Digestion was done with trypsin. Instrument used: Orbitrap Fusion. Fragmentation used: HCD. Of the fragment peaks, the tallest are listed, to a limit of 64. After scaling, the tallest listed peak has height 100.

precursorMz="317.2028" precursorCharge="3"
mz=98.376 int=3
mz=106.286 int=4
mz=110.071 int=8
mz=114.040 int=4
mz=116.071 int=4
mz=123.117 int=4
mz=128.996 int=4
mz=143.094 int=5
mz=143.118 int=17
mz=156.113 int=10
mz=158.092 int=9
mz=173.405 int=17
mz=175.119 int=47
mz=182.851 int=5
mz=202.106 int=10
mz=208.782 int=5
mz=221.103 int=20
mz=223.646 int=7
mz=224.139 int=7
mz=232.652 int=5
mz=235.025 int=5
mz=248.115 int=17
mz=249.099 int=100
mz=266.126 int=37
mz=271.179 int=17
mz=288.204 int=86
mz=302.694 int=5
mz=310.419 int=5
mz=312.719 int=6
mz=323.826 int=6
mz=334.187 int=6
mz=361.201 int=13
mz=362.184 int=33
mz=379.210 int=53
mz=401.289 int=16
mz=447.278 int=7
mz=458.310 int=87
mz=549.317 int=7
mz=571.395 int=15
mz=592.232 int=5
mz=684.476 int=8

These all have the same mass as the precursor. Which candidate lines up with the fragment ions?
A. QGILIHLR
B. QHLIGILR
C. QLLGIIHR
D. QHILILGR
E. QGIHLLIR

B, peptide QHLIGILR. Compare the matched b and y ions: 2 for A, 9 for B, 1 for C, 6 for D and 4 for E.

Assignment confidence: very strong
Annotation: 175.119 y1, 288.204 y2, 401.289 y3, 458.310 y4, 571.395 y5, 684.476 y6, 266.126 b2, 379.210 b3, 549.317 b5, 158.092 y1-NH3, 271.179 y2-NH3, 248.115 b2-H2O, 249.099 b2-NH3, 361.201 b3-H2O, 362.184 b3-NH3, 110.071 imm H